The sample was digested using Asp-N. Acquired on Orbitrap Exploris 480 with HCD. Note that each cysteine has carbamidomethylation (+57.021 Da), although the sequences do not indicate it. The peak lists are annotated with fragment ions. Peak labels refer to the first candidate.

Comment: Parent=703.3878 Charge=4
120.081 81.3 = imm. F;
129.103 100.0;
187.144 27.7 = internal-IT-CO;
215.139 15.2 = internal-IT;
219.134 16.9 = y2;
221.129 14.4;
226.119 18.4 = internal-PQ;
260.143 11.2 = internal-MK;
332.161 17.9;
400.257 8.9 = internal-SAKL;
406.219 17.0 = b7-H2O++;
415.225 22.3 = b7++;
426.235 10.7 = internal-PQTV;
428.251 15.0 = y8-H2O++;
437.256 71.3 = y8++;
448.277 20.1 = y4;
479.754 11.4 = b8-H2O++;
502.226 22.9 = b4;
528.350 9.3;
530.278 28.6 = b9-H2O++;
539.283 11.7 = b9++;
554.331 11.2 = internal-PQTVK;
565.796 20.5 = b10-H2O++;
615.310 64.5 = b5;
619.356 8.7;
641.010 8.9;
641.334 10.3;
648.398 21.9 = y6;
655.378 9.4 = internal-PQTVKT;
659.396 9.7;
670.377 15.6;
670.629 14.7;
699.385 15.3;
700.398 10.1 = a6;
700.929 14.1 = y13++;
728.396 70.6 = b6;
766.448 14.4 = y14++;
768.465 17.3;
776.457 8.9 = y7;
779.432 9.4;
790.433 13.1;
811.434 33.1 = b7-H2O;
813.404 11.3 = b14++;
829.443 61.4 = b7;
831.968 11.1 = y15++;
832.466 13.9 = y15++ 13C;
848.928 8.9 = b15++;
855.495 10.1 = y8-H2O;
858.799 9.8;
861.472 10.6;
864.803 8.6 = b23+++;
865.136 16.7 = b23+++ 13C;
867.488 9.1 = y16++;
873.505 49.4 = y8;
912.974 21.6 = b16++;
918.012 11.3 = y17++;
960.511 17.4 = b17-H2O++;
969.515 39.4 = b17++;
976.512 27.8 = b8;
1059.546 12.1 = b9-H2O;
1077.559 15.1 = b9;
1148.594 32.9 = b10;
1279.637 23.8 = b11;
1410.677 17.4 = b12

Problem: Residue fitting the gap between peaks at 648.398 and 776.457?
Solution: The gap amounts to 128.059; the matching residue is glutamine (Q) at residue mass 128.059.

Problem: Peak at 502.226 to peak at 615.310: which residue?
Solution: For a gap of 113.084, the match is leucine or isoleucine (L/I), with residue mass 113.084.

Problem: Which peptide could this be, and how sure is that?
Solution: DRTEIITFTAMMKSAKLPQTVKTLS 99%